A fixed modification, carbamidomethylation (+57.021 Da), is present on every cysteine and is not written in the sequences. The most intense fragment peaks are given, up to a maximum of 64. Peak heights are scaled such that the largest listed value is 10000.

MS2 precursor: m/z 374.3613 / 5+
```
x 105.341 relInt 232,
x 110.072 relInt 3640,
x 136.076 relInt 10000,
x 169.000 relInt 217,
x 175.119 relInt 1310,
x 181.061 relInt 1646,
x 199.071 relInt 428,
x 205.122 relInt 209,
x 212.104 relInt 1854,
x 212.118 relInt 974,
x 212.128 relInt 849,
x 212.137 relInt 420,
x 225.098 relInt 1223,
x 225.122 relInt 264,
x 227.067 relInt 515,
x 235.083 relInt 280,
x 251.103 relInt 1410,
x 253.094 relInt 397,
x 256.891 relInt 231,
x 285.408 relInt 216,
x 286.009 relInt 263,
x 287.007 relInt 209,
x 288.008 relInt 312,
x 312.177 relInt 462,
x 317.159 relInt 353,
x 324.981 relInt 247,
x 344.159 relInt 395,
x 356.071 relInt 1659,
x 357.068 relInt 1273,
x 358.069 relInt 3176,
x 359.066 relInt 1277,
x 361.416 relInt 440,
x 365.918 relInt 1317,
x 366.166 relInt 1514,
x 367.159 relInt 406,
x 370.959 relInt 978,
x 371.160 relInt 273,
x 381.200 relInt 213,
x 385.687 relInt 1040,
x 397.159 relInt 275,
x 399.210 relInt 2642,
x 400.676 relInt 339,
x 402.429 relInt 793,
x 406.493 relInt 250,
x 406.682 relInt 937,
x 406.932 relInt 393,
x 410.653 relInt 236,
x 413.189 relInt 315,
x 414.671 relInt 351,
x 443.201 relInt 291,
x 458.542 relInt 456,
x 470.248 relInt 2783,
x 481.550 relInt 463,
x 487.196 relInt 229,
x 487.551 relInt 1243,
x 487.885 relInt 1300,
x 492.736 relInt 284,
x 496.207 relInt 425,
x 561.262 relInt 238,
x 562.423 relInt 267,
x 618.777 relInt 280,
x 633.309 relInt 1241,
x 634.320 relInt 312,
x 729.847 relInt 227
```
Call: EDYSHDHVDHYASHR
Conf.: 0.99
Calculated mass: 1866.7670 Da; Matched intensity: 56%; Observed mass: 1866.770 Da; Order not shown by the fragments: E1-Y3
Peaks accounted for: y1 175.119, y2 312.177, y3 399.210, y4 470.248, y5 633.309, y5^2+ 317.159, y6^2+ 385.687, y7^2+ 443.201, y8^2+ 492.736, y9^2+ 561.262, y10^2+ 618.777, y11^3+ 458.542, y12^3+ 487.551, y3-H2O 381.200, b2-H2O 227.067, prec-NH3^5+ 370.959, int. SH 225.098, int. YS 251.103, int. HD 253.094, int. DHYA 487.196, imm. H 110.072, imm. Y 136.076, prec-NH3^5+ M+1 371.160, y12^3+ M+1 487.885

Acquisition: Organism: Homo sapiens. Sample details: strain: U2OS; material: cells; method: Q Exactive HF; fraction: F1. For digestion, trypsin was used. Fragmentation used: HCD.